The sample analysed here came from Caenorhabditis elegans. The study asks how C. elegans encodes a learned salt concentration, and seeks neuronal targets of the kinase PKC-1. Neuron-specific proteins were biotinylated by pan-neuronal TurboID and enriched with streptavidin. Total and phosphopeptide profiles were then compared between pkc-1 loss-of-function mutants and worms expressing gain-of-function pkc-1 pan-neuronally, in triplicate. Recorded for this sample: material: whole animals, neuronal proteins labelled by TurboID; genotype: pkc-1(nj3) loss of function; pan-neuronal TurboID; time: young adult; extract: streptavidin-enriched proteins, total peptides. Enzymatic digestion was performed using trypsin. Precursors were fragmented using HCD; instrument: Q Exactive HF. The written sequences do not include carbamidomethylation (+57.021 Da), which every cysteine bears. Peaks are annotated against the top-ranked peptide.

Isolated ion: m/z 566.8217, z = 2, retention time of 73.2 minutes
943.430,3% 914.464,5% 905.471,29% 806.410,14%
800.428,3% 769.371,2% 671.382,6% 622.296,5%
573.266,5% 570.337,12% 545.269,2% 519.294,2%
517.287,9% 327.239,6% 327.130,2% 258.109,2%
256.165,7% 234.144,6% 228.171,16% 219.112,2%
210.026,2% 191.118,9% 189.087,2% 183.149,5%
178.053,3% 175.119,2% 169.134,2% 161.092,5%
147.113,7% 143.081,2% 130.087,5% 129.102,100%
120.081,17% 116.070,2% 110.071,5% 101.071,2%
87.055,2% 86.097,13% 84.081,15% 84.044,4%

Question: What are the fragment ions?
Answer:
y1	147.113
y2	234.144
y4	519.294
y7	806.410
y8	905.471
y9++	517.287
b2	228.171
b3	327.239
b7	800.428
y1-H2O	129.102
y1-NH3	130.087
immonium E-H2O	84.044
immonium K-NH3	84.081

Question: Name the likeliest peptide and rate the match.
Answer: VKVGTEWVSK - firm

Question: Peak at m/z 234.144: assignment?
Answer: The ion observed at m/z 234.144 is y2. It represents the last 2 residues (SK), charge 1+.